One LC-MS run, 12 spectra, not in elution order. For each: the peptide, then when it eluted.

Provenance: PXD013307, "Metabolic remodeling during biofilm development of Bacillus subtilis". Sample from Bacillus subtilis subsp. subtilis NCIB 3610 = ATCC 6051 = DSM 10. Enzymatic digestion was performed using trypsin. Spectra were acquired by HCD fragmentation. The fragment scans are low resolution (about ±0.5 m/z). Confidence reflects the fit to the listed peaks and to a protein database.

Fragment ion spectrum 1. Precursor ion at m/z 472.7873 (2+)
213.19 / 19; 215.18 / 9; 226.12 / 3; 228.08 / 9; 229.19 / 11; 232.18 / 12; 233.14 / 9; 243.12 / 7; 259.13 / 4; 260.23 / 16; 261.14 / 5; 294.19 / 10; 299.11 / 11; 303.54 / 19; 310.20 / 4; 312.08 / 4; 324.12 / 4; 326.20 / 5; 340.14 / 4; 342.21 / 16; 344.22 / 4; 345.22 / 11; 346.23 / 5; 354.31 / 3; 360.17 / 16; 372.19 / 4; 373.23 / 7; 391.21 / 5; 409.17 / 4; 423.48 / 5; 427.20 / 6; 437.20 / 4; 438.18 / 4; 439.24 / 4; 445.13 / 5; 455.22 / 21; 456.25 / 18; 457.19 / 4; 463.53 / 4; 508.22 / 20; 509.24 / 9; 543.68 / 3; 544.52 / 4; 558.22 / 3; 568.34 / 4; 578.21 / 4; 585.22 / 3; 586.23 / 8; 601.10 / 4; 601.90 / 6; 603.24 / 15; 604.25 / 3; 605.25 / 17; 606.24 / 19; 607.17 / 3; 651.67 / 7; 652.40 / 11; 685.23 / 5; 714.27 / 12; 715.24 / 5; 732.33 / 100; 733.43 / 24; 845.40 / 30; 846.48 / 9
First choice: VIEETLLK - 95%
Peak labels:
260.23	y(2)
373.23	y(3)
603.24	y(5)
732.33	y(6)
845.40	y(7)
213.19	b(2)
342.21	b(3)
685.23	b(6)
243.12	y(2)-NH3
324.12	b(3)-H2O
604.25	y(5) 13C
733.43	y(6) 13C
846.48	y(7) 13C
RT: 34.5 min

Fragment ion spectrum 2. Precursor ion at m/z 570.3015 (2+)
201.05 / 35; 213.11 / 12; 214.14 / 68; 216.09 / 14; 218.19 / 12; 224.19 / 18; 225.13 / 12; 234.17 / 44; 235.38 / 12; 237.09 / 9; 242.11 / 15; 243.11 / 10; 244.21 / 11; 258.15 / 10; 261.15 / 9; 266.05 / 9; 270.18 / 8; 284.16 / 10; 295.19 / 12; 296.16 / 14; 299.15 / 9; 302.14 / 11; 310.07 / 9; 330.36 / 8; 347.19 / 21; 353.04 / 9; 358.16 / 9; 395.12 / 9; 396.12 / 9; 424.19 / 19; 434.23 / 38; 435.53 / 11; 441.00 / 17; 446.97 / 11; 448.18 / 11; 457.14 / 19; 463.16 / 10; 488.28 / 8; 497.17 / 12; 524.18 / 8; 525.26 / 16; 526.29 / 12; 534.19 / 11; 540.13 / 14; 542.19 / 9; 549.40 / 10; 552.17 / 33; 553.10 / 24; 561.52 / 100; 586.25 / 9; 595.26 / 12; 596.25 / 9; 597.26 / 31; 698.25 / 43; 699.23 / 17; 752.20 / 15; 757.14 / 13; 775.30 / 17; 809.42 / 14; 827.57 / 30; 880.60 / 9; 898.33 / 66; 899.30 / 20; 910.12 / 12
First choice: QIAETYSISK - 99%
Peak labels:
234.17	y(2)
347.19	y(3)
434.23	y(4)
597.26	y(5)
299.15	y(5) 2+
698.25	y(6)
827.57	y(7)
898.33	y(8)
242.11	b(2)
216.09	y(2)-H2O
224.19	b(2)-H2O
295.19	b(3)-H2O
296.16	b(3)-NH3
424.19	b(4)-H2O
525.26	b(5)-H2O
775.30	b(7)-H2O
214.14	a(2)
561.52	precursor-H2O 2+
699.23	y(6) 13C
899.30	y(8) 13C
RT: 26.8 min

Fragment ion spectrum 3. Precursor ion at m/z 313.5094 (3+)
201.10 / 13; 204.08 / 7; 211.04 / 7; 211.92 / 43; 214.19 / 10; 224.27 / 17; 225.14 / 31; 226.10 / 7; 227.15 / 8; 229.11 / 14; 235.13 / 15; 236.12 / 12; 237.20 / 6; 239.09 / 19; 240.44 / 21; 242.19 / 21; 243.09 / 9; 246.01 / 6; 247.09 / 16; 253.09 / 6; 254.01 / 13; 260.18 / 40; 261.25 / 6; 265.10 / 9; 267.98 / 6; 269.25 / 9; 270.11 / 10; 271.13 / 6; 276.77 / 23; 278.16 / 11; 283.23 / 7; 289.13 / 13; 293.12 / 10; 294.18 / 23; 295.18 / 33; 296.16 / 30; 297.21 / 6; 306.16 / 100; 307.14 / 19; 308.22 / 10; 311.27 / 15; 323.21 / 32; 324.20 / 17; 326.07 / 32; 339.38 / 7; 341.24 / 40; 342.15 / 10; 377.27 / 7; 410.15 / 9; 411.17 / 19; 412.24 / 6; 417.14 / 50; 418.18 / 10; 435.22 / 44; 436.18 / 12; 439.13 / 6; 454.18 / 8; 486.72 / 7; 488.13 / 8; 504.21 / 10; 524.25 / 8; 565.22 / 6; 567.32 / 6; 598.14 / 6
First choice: KLVYEMR - 90%
Peak labels:
306.16	y(2)
435.22	y(3)
598.14	y(4)
242.19	b(2)
341.24	b(3)
504.21	b(4)
323.21	b(3)-H2O
214.19	a(2)
436.18	y(3) 13C
RT: 24.0 min

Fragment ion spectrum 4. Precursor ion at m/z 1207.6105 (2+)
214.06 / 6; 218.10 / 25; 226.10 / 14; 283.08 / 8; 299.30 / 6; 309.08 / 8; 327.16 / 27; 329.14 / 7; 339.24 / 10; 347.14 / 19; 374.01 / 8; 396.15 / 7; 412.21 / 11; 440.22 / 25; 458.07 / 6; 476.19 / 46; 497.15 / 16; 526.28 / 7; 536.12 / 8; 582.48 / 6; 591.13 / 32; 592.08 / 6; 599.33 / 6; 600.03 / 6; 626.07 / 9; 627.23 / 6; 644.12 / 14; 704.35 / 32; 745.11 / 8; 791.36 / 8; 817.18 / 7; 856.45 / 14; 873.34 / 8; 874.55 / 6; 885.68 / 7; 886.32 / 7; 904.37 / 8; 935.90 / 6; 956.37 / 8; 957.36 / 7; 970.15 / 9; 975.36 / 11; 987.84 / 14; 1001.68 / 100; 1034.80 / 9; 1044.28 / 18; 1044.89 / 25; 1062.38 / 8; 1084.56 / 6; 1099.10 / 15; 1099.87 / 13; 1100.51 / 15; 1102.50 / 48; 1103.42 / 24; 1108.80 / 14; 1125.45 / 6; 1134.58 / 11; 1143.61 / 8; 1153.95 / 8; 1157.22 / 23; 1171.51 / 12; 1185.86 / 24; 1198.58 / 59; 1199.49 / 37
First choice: TPQIGFTETSHITPSILDEEAK - 99%
Peak labels:
218.10	y(2)
347.14	y(3)
476.19	y(4)
591.13	y(5)
704.35	y(6)
904.37	y(8)
1102.50	y(10)
987.84	y(18) 2+
1108.80	y(20) 2+
1157.22	y(21) 2+
327.16	b(3)
440.22	b(4)
497.15	b(5)
975.36	b(9)
1062.38	b(10)
970.15	b(18) 2+
1099.10	b(20) 2+
1134.58	b(21) 2+
329.14	y(3)-H2O
1084.56	y(10)-H2O
599.33	y(11)-H2O 2+
309.08	b(3)-H2O
856.45	b(8)-H2O
412.21	a(4)
1171.51	a(11)
1198.58	precursor-H2O 2+
592.08	y(5) 13C
1103.42	y(10) 13C
RT: 46.3 min

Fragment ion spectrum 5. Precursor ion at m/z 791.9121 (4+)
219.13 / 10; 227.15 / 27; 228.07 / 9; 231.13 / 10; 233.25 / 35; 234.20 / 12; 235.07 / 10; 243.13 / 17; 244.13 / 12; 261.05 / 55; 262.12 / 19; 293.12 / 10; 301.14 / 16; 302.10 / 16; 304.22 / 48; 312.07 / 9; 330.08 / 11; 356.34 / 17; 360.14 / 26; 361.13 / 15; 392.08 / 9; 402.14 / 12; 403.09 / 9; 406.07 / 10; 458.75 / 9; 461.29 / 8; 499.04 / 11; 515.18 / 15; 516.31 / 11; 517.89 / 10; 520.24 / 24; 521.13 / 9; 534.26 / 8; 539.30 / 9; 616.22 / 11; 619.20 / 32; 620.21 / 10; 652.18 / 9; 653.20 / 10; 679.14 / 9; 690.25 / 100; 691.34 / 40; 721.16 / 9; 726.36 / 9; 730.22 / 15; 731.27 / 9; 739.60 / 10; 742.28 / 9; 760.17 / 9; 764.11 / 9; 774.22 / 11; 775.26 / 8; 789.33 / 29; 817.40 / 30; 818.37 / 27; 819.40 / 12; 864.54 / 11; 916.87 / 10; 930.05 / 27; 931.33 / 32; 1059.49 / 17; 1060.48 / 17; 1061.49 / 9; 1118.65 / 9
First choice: LLEFSGLMGELQTGKLDTISNQVAVTDER - 99%
Peak labels:
304.22	y(2)
520.24	y(4)
261.05	y(4) 2+
619.20	y(5)
690.25	y(6)
789.33	y(7)
1118.65	y(10)
227.15	b(2)
356.34	b(3)
916.87	b(17) 2+
402.14	y(3)-NH3
1059.49	b(10)-H2O
521.13	y(4) 13C
620.21	y(5) 13C
691.34	y(6) 13C
RT: 59.0 min

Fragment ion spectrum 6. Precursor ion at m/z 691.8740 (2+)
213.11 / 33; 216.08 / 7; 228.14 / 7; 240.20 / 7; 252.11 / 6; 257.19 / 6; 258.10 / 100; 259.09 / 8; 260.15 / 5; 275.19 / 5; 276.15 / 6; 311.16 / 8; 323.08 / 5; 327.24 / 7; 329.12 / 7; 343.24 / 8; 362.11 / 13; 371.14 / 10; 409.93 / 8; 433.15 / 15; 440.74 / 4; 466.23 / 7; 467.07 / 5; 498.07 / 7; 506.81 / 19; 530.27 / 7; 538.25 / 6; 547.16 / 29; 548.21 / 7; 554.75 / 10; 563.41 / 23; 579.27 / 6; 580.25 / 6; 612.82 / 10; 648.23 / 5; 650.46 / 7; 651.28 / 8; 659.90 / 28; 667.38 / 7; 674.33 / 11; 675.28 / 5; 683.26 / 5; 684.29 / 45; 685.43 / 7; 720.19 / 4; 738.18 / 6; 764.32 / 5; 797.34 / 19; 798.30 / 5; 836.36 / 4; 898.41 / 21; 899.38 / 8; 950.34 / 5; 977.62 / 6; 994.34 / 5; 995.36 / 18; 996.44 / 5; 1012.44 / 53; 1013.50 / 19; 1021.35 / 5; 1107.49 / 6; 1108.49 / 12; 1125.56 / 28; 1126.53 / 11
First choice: SAVINTLHNASQK - 99%
Peak labels:
275.19	y(2)
362.11	y(3)
433.15	y(4)
547.16	y(5)
684.29	y(6)
797.34	y(7)
898.41	y(8)
1012.44	y(9)
506.81	y(9) 2+
1125.56	y(10)
563.41	y(10) 2+
612.82	y(11) 2+
258.10	b(3)
371.14	b(4)
836.36	b(8)
950.34	b(9)
1021.35	b(10)
1108.49	b(11)
530.27	y(5)-NH3
994.34	y(9)-H2O
995.36	y(9)-NH3
1107.49	y(10)-H2O
240.20	b(3)-H2O
343.24	a(4)
548.21	y(5) 13C
685.43	y(6) 13C
798.30	y(7) 13C
899.38	y(8) 13C
996.44	y(9)-NH3 13C
1013.50	y(9) 13C
1126.53	y(10) 13C
RT: 23.3 min

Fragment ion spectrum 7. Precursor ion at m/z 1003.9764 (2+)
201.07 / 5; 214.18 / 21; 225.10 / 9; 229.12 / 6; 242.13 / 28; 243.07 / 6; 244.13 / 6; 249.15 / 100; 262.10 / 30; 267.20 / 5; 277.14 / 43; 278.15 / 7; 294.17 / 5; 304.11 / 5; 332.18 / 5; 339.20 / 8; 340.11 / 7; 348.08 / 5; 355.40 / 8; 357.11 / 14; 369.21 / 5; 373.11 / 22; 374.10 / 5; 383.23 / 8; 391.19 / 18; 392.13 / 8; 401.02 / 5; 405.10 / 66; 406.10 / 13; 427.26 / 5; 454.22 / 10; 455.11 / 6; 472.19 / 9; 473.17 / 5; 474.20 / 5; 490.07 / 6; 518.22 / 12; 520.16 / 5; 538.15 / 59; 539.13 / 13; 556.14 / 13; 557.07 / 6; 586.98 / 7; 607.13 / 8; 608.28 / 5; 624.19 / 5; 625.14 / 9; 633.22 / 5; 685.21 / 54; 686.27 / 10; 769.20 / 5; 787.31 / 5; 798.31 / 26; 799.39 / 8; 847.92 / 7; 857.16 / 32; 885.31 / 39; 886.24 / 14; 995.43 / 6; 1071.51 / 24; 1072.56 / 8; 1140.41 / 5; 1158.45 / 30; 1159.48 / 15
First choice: YLQLDDTSWSLFFEDK - 99%
Peak labels:
262.10	y(2)
391.19	y(3)
538.15	y(4)
685.21	y(5)
798.31	y(6)
885.31	y(7)
1071.51	y(8)
1158.45	y(9)
277.14	b(2)
405.10	b(3)
518.22	b(4)
633.22	b(5)
373.11	y(3)-H2O
520.16	y(4)-H2O
1140.41	y(9)-H2O
249.15	a(2)
406.10	b(3) 13C
539.13	y(4) 13C
686.27	y(5) 13C
799.39	y(6) 13C
886.24	y(7) 13C
1072.56	y(8) 13C
1159.48	y(9) 13C
RT: 62.9 min

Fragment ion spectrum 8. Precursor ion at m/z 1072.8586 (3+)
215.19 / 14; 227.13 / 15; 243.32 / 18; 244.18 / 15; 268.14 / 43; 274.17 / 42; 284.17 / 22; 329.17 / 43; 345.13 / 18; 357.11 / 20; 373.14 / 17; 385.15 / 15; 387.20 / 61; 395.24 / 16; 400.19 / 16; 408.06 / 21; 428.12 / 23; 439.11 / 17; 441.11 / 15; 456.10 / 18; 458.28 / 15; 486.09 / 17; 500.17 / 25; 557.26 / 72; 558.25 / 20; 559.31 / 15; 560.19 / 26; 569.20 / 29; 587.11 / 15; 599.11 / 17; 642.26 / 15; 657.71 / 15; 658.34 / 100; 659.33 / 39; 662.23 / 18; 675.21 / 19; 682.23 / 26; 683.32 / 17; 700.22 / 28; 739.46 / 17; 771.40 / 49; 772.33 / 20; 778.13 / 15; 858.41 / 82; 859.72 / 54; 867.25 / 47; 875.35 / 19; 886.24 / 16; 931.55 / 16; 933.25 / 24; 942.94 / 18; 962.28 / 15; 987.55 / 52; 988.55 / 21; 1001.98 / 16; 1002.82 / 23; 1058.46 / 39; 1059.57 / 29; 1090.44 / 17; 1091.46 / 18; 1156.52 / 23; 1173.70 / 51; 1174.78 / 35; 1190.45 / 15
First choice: IENETIADGFYAC[Carbamidomethyl]PAVYEDAESITGLLVR - 99%
Peak labels:
274.17	y(2)
387.20	y(3)
500.17	y(4)
557.26	y(5)
658.34	y(6)
771.40	y(7)
858.41	y(8)
987.55	y(9)
1058.46	y(10)
1173.70	y(11)
357.11	b(3)
486.09	b(4)
587.11	b(5)
700.22	b(6)
886.24	b(8)
1090.44	b(10)
1156.52	y(11)-NH3
569.20	b(5)-H2O
682.23	b(6)-H2O
215.19	a(2)
329.17	a(3)
867.25	y(16) 2+ or b(16)-H2O 2+
558.25	y(5) 13C
659.33	y(6) 13C
772.33	y(7) 13C
988.55	y(9) 13C
1059.57	y(10) 13C
1174.78	y(11) 13C
RT: 67.9 min

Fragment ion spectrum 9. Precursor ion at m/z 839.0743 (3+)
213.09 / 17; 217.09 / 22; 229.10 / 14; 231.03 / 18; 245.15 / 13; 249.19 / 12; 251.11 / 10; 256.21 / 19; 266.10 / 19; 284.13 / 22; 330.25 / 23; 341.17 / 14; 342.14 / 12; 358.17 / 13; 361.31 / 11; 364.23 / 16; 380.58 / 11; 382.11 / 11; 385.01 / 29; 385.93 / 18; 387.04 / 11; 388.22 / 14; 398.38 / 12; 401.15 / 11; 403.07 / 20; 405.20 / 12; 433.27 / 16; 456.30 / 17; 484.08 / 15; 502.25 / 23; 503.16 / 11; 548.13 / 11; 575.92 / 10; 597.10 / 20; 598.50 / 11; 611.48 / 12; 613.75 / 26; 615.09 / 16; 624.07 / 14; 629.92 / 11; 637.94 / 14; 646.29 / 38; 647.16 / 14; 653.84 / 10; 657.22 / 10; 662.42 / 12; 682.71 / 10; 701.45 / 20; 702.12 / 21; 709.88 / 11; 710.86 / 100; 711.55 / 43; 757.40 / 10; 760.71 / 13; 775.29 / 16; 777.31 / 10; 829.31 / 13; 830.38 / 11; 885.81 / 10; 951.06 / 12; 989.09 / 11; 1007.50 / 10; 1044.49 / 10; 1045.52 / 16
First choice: GDTEVLMSYVPPHTNVEPHQHK - 99%
Peak labels:
284.13	y(2)
646.29	y(5)
775.29	y(6)
613.75	y(10) 2+
662.42	y(11) 2+
710.86	y(12) 2+
951.06	y(16) 2+
1007.50	y(17) 2+
403.07	b(4)
502.25	b(5)
266.10	y(2)-H2O
647.16	y(5) 13C
RT: 35.4 min

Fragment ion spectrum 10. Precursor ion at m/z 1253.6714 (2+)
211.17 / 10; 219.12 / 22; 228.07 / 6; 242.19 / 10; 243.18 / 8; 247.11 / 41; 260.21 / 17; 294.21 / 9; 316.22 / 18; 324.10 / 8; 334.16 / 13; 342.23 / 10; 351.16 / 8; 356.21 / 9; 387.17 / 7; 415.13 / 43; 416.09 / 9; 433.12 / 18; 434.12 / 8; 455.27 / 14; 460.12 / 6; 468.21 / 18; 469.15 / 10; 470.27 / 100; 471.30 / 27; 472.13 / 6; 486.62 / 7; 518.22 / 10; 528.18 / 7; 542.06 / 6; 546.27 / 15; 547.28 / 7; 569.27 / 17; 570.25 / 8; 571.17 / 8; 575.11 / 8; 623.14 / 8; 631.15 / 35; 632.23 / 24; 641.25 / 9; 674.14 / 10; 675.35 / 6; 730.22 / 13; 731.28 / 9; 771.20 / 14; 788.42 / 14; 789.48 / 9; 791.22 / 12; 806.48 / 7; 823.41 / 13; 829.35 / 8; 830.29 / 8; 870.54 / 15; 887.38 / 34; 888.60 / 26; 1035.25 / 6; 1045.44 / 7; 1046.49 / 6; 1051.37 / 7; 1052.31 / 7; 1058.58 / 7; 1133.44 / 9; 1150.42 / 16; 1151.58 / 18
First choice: M[Oxidation]VSVIQNVPTNFDTDLFVPIIK - 99%
Peak labels:
260.21	y(2)
470.27	y(4)
569.27	y(5)
247.11	b(2)
334.16	b(3)
433.12	b(4)
546.27	b(5)
788.42	b(7)
887.38	b(8)
242.19	y(2)-H2O
356.21	y(3)-NH3
316.22	b(3)-H2O
415.13	b(4)-H2O
528.18	b(5)-H2O
870.54	b(8)-NH3
219.12	a(2)
518.22	a(5)
416.09	b(4)-H2O 13C
471.30	y(4) 13C
547.28	b(5) 13C
570.25	y(5) 13C
789.48	b(7) 13C
RT: 65.1 min

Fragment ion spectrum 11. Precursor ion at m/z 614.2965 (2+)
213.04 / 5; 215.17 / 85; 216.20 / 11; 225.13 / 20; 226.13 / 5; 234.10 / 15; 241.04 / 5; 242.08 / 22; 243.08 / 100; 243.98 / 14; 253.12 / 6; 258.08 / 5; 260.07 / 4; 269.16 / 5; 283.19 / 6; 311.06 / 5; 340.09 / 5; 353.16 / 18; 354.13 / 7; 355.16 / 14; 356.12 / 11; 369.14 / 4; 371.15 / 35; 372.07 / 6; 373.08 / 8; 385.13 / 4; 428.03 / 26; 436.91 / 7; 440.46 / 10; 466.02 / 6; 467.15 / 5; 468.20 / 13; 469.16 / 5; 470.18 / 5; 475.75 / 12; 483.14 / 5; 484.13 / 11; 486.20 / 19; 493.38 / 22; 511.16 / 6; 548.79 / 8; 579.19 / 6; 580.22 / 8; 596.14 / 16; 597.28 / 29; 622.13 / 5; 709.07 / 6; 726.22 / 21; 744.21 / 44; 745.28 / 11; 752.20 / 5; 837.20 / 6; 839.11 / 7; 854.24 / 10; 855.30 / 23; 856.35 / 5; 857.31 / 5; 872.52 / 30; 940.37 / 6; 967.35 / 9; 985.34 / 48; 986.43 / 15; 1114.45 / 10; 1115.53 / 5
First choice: [Gln->pyro-Glu]-QEDQQDQLLK - 99%
Peak labels:
260.07	y(2)
744.21	y(6)
872.52	y(7)
436.91	y(7) 2+
241.04	b(2)
484.13	b(4)
855.30	b(7)
243.08	y(2)-NH3
355.16	y(3)-H2O
466.02	b(4)-H2O
837.20	b(7)-H2O
213.04	a(2)
940.37	a(8)
745.28	y(6) 13C
856.35	b(7) 13C
RT: 22.9 min

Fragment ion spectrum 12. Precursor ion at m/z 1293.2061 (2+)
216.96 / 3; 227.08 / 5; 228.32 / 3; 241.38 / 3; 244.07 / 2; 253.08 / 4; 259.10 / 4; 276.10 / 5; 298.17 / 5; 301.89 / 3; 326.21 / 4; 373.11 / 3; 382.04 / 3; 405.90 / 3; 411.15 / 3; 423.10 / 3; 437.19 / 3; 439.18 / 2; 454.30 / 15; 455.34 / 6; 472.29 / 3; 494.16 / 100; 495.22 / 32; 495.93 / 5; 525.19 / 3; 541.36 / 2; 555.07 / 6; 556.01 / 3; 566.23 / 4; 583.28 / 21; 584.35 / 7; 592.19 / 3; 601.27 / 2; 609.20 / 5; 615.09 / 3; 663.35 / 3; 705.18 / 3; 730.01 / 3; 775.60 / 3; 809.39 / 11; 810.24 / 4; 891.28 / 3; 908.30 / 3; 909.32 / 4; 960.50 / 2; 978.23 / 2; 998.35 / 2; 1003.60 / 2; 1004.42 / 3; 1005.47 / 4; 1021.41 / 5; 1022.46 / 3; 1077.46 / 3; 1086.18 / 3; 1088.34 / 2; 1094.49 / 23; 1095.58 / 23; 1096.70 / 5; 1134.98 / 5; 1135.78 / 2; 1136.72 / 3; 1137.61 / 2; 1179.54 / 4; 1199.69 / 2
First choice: ALLREPEVLLLDEPFGALDAFTR - 99%
Peak labels:
276.10	y(2)
423.10	y(3)
494.16	y(4)
609.20	y(5)
1094.49	y(10)
298.17	b(3)
454.30	b(4)
583.28	b(5)
809.39	b(7)
259.10	y(2)-NH3
592.19	y(5)-NH3
1077.46	y(10)-NH3
437.19	b(4)-NH3
566.23	b(5)-NH3
663.35	b(6)-NH3
1003.60	b(9)-H2O
1004.42	b(9)-NH3
455.34	b(4) 13C
495.22	y(4) 13C
584.35	b(5) 13C
810.24	b(7) 13C
RT: 67.8 min